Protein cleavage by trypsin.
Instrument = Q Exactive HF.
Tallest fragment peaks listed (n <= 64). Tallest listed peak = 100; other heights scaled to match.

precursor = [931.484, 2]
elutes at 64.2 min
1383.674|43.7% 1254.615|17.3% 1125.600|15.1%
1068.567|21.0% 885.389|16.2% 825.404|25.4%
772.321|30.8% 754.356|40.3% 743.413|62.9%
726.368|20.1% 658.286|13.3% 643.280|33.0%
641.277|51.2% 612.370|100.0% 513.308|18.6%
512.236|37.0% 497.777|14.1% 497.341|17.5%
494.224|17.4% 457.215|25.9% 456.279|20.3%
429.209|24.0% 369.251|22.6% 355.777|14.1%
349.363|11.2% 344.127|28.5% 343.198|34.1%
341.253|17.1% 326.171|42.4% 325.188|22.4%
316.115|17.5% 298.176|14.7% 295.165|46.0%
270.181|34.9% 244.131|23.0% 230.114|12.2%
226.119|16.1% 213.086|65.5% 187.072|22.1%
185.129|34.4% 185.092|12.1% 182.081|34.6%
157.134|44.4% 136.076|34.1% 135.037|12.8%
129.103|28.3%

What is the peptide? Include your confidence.
#1 DKVLGVMPDLGEELALY - 0.99

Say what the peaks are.
immonium Y (136.076); int(LA-CO) (157.134); y_1 (182.081); int(PD-CO) (185.092); int(LA) (185.129); int(GE) (187.072); int(PD) (213.086); b_2-H2O (226.119); b_2 (244.131); int(VLG) (270.181); y_2 (295.165); int(GEE) (316.115); b_3-H2O (325.188); b_3-NH3 (326.171); int(KVL) (341.253); b_3 (343.198); int(MPD) (344.127); int(VLGV) (369.251); b_4 (456.279); int(MPDL) (457.215); int(PDLGE) (512.236); b_5 (513.308); b_6 (612.370); int(PDLGEE) (641.277); b_7 (743.413); b_10 (1068.567); b_11 (1125.600); b_13 (1383.674)

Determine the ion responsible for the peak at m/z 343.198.
You are looking at b_3 at m/z 343.198, which corresponds to the first 3 residues (DKV), charge 1+.